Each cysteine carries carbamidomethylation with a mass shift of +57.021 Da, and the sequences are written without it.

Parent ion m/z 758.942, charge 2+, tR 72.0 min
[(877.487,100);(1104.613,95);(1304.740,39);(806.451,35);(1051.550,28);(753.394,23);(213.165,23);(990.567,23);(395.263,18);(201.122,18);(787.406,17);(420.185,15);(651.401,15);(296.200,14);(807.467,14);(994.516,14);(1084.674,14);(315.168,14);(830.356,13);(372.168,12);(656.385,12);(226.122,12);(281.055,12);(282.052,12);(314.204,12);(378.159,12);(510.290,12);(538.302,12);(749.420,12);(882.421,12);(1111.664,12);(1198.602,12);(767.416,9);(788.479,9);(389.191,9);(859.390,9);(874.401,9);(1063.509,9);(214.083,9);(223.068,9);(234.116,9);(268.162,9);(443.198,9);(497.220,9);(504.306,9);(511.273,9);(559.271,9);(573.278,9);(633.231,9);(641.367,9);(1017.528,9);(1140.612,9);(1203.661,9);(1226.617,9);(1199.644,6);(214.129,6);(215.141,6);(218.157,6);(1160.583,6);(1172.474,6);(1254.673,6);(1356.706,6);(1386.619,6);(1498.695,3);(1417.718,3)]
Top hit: VITVNIAGTFNVIR
Confidence in the match: very high
Formula: C69H117N19O19 | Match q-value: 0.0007 | Protein: 3-hydroxyacyl-CoA dehydrogenase type-2 (hsd17b10, A0A8C7VEV2) | Residues: 116-129 | Neutral mass: 1515.869 Da | Stretches of unproven order: V1-I2, T9-R14
Fragment matches: y6+ at 749.420, y7+ at 806.451, y8+ at 877.487, y9+ at 990.567, y10+ at 1104.613, y11+ at 1203.661, y12+ at 1304.740, b3+ at 314.204, b3-H2O+ at 296.200, b4-H2O+ at 395.263, b5-NH3+ at 510.290, internal-TVN at 315.168, internal-GTFN at 420.185

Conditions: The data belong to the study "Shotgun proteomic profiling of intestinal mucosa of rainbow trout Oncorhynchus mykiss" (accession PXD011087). The sample was taken from Oncorhynchus mykiss. Experimental condition: material: posterior intestinal mucosa; treatment: mock exposure (sterile tryptic soya broth); time: 3 days post exposure; extract: FASP tryptic digest. Enzyme: trypsin. What were the spectra measured on? TripleTOF 5600.